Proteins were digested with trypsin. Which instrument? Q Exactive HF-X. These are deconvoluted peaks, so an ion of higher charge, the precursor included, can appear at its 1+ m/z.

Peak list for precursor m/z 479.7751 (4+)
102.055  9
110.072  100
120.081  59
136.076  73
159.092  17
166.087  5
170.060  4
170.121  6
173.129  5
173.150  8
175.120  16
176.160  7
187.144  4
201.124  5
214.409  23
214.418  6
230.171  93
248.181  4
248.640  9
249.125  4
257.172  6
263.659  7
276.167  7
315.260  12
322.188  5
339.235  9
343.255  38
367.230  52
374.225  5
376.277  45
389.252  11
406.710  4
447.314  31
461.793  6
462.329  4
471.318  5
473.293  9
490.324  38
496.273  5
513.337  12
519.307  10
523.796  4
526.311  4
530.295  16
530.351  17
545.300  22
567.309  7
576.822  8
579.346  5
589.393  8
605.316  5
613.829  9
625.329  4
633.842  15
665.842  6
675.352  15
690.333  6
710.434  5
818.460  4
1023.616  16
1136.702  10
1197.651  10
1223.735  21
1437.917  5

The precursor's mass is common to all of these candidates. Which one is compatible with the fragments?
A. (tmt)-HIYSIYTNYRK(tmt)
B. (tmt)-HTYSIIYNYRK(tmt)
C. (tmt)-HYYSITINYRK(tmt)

It is C, (tmt)-HYYSITINYRK(tmt). The number of matched b and y ions is 3 for A, 2 for B and 7 for C.

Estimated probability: 99%
Peak labels:
y1	376.28
y5++	461.79
y6	1023.62
y7	1136.70
y8	1223.74
b1	367.23
b2	530.30
b3-H2O	675.35
b7-H2O++	545.30
a1	339.24
imm(H)	110.07
imm(Y)	136.08
tag ion	230.17